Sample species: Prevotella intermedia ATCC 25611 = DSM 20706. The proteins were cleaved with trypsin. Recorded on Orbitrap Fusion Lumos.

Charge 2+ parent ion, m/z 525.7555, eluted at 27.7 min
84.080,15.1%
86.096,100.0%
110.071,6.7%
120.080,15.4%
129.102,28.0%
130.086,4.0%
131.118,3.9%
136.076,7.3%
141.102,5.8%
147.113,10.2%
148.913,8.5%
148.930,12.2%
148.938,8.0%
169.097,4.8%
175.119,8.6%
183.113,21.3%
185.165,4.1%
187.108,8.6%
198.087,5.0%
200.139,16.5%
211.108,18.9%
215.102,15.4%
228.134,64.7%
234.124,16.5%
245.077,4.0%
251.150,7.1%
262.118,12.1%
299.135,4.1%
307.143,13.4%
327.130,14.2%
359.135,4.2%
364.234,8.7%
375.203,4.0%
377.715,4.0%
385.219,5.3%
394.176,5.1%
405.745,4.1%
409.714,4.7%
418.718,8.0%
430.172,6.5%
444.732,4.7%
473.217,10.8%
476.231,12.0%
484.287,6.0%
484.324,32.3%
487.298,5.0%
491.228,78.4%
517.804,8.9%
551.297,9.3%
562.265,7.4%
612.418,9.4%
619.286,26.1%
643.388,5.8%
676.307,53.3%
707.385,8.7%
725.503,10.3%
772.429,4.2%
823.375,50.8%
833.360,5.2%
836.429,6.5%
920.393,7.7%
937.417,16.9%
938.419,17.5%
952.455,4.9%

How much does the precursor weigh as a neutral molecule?
By the relation M = (m/z − 1.00728) × 2, M is 1049.496 Da.

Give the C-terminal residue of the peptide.
Lysine, symbol K.

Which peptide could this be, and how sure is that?
- INFGGAPSC(cam)K: 99%

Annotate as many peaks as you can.
y1	147.113
y2	307.143
y3	394.176
y4	491.228
y5	562.265
y6	619.286
y7	676.307
y8	823.375
y9	937.417
b2	228.134
b3	375.203
y1-H2O	129.102
y1-NH3	130.086
y4-H2O	473.217
y9-NH3	920.393
b2-NH3	211.108
a2	200.139
internal AP-CO	141.102
internal AP	169.097
internal NF-CO	234.124
internal NF	262.118
Imm-K-NH3	84.080
Imm-L/I	86.096
Imm-F	120.080
y9 13C	938.419

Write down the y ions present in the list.
y1, y2, y3, y4, y5, y6, y7, y8 and y9.

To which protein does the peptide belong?
Hemin-binding protein (CTM58_03705, A0A2M8TTK8), residues 401 to 410 (other genes whose proteins hold it: 8).

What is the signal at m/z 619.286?
m/z 619.286 is identified as y6, representing the last 6 residues (GAPSCK), charge 1+.

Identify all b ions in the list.
b2 and b3.